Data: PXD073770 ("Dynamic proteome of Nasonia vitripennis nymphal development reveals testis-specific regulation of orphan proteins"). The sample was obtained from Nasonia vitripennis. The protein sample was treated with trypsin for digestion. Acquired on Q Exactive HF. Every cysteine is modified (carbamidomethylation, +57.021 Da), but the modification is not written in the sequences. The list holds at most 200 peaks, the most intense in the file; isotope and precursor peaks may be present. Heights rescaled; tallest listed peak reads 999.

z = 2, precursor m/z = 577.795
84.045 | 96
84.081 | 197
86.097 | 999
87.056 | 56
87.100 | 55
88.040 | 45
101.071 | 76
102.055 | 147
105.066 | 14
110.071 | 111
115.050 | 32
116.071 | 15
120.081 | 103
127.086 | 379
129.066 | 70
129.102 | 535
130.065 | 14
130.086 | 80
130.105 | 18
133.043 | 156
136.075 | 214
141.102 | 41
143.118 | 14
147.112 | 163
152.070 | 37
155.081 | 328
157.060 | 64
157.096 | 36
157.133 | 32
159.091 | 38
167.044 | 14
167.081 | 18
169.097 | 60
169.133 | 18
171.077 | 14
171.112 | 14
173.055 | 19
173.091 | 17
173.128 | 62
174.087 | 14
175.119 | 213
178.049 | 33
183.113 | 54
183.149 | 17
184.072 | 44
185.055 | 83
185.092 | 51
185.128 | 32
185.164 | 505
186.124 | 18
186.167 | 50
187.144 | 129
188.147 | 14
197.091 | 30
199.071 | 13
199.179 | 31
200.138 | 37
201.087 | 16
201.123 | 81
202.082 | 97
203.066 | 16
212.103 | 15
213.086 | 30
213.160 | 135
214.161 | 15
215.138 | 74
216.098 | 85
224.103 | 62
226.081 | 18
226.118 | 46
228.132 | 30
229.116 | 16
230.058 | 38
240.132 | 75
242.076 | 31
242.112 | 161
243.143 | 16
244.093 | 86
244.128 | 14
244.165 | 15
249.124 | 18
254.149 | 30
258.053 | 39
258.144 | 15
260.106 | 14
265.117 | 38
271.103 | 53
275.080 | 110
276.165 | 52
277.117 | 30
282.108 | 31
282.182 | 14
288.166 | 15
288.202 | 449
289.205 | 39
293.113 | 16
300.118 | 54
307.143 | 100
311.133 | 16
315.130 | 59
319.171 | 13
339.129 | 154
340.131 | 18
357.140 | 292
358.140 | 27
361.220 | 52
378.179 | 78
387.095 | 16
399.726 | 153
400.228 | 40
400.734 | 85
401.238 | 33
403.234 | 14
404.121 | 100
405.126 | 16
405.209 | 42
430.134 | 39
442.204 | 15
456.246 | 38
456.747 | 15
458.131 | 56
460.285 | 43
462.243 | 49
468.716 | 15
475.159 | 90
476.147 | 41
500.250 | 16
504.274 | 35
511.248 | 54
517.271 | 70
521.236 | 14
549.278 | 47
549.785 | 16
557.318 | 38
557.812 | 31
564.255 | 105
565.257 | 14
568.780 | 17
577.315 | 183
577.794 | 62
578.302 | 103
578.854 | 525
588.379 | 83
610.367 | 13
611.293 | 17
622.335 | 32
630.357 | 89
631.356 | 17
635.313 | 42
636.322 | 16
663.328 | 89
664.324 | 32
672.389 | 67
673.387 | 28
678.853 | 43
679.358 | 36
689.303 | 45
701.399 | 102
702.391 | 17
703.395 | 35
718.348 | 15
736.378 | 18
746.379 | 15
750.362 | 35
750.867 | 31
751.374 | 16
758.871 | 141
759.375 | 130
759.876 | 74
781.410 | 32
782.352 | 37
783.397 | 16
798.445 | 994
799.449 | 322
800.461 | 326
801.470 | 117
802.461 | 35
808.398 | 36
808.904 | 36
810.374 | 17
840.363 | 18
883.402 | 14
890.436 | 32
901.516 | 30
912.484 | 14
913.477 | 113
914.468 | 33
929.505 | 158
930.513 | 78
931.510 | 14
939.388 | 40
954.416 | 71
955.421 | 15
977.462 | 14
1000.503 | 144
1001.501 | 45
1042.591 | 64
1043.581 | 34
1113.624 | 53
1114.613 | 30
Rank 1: GPSDPALNDIR 99%
Mods: none
Explained intensity: 41%
Backbone bonds with an ion: 9 of 10
From protein: Microtubule-actin cross-linking factor 1 (A0A7M7Q4I4)
Organism: Nasonia vitripennis
Fragment annotation: 86.097 = imm. L/I | 87.056 = imm. N | 87.100 = imm. L/I isotope | 88.040 = imm. D | 127.086 = a2 | 141.102 = int(PA-CO) | 155.081 = b2 | 157.096 = int(PS-CO) | 157.133 = int(AL-CO) | 167.081 = int(PS-H2O) | 169.097 = int(PA) | 175.119 = y1 | 185.055 = int(SD-H2O) | 185.092 = int(PS) | 185.128 = int(AL) | 200.138 = int(LN-CO) | 201.123 = int(DI-CO) | 203.066 = int(SD) | 213.086 = int(DP) | 224.103 = b3-H2O | 228.132 = int(LN) | 229.116 = int(DI) | 242.112 = b3 | 282.108 = int(PSD-H2O) | 282.182 = int(PAL) | 288.202 = y2 | 289.205 = y2 isotope | 300.118 = int(PSD) | 339.129 = b4-H2O | 340.131 = b4-H2O isotope | 357.140 = b4 | 358.140 = b4 isotope | 399.726 = y7++ | 400.228 = y7++ isotope | 456.246 = int(LNDI) | 500.250 = y4-NH3 | 511.248 = int(PALND) | 517.271 = y4 | 549.278 = y10++ | 549.785 = y10++ isotope | 577.794 = precursor++ | 630.357 = y5 | 631.356 = y5 isotope | 701.399 = y6 | 798.445 = y7 | 799.449 = y7 isotope | 913.477 = y8 | 1000.503 = y9 | 1001.501 = y9 isotope
Likely interfering peptide: IVCNEAIEPDKVSVR (3+), giving 213.160 = b2 | 361.220 = y3 | 460.285 = y4 | 588.379 = y5 | 800.461 = y7 | 929.505 = y8 | 1042.591 = y9 | 1113.624 = y10